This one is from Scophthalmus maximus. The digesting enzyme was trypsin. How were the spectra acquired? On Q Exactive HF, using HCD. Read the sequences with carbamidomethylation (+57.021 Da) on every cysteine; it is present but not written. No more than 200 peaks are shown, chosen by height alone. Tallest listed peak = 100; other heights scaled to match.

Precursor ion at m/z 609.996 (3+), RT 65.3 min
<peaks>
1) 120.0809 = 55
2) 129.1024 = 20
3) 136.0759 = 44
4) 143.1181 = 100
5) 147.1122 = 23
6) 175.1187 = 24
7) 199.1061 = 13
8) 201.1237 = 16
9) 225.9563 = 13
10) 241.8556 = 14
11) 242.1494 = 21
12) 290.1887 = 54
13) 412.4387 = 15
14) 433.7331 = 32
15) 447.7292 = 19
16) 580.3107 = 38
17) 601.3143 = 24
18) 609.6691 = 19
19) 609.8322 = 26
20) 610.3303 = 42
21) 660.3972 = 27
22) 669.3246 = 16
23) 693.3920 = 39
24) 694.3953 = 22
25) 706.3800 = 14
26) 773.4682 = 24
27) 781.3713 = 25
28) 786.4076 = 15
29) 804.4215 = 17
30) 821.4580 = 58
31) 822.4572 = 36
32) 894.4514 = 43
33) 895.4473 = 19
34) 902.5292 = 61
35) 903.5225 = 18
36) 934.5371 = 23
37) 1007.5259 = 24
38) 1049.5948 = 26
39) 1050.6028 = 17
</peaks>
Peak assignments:
ion	m/z
y1 +R	175.1187
y4 +YLE	580.3107
y5 +L	693.3920
y6 +Q	821.4580
y7 +I	934.5371
b7	781.3713
b8 +L	894.4514
b8 2+	447.7292
b9 +I	1007.5259
b12 2+ +QLY	706.3800
y6-NH3	804.4215
int. IQ	242.1494
F immonium	120.0809
Y immonium	136.0759
y5 iso1	694.3953
y6 iso1	822.4572
b8 iso1	895.4473
What it could be:
#1 GPEFHNVLIQLYLER | 99%
PTMs: none
Elemental formula: C85H130N22O23
Calculated mass: 1826.9679 Da
Order not shown by the fragments: G1-V7, L13-E14